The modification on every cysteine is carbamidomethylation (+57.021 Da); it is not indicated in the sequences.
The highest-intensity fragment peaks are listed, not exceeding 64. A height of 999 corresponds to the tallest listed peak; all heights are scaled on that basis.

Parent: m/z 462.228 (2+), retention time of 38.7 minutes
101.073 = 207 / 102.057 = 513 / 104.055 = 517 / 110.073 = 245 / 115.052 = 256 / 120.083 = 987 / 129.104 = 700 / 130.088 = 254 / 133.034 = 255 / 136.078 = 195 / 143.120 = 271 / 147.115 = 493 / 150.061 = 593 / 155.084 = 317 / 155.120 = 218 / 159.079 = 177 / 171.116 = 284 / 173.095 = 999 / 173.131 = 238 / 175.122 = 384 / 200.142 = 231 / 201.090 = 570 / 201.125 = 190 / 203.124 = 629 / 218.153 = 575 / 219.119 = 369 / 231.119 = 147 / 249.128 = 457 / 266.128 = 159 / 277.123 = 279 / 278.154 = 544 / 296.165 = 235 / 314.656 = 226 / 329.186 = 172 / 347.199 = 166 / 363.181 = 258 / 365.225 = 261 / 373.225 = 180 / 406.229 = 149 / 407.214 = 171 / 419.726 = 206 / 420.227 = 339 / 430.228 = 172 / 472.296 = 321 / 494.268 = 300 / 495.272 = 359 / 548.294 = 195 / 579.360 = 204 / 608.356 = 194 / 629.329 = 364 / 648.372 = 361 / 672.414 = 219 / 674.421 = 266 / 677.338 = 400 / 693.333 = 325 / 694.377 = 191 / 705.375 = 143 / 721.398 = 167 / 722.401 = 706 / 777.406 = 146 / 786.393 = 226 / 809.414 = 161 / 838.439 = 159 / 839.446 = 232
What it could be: {"M(ox)VELMER": "65%", "MVELM(ox)ER": "25%"}
Species: Brochothrix thermosphacta
Precursor neutral mass: 922.441 Da
Assignments (top candidate): immonium M 104.055, y1 175.122, a2 219.119, y4 548.294, y5 677.338

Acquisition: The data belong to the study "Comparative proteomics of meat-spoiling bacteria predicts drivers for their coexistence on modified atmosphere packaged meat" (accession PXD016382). Sample details: material: bacterial cells; medium: meat simulation medium; time: exponential growth phase. The protein sample was treated with trypsin for digestion. Mass spectrometer Q Exactive HF-X, fragmentation HCD.